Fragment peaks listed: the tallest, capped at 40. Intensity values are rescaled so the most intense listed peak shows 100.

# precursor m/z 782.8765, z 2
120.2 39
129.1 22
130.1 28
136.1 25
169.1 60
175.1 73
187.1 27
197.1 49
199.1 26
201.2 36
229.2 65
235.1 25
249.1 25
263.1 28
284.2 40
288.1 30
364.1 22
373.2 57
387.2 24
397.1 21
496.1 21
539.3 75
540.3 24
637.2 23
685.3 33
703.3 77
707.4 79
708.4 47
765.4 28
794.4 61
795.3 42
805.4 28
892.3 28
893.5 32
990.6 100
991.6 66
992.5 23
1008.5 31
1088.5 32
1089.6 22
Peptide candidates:
* IDFTPVSPAPS(ph)PTR: 98%
Modified residues: phosphorylation on S11 | Elemental formula: C67H106N17O24P | Calculated monoisotopic mass: 1563.7334 Da | Error: +3.2 ppm | Explained intensity: 51% | Backbone bonds with an ion: 8 of 13 | Taxon: Mus musculus
Interpreted peaks: 175.1 y1+; 373.2 y3+; 637.2 y5+; 708.4 y6+; 805.4 y7+; 892.3 y8+; 1088.5 y10+; 229.2 b2+; 539.3 y5-H3PO4+; 707.4 y7-H3PO4+; 794.4 y8-H3PO4+; 893.5 y9-H3PO4+; 990.6 y10-H3PO4+; 201.2 a2+; 496.1 y9++ or y10-H3PO4++; 120.2 Imm-F; 1089.6 y10+ isotope

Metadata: Origin (species): Mus musculus. The instrument was Orbitrap Fusion Lumos. Low-resolution MS/MS; allow 0.5 m/z on fragment masses.